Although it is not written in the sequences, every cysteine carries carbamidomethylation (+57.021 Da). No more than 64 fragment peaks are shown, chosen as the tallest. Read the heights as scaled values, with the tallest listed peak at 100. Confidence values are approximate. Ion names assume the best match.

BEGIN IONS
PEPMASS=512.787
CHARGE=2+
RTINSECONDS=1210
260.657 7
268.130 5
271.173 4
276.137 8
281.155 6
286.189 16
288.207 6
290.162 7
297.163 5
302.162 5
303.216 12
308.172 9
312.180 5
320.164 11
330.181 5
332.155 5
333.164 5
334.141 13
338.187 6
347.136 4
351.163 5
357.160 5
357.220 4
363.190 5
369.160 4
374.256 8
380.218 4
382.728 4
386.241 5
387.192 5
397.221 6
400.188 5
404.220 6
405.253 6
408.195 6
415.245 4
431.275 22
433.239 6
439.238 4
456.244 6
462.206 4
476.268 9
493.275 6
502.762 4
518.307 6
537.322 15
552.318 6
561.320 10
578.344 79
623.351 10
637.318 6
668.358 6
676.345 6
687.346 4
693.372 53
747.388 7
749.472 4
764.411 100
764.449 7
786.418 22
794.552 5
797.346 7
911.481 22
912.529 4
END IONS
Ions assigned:
276.137 FQ internal
286.189 y2-NH3
303.216 y2
334.141 FAD internal
338.187 y5-H2O²⁺
431.275 y3
456.244 y7²⁺
561.320 y4-NH3
578.344 y4
676.345 y5-NH3
693.372 y5
747.388 y6-NH3
764.411 y6
911.481 y7
Possible peptides:
1) LFADFQKR | 99%
Modifications: none
Explained intensity: 54%
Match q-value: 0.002
Neutral mass: 1023.559 Da
Order taken from the database: K7-R8

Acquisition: Species of origin: Hordeum vulgare. Experimental condition: strain: Morex. The enzyme used for digestion was trypsin. Acquired on maXis.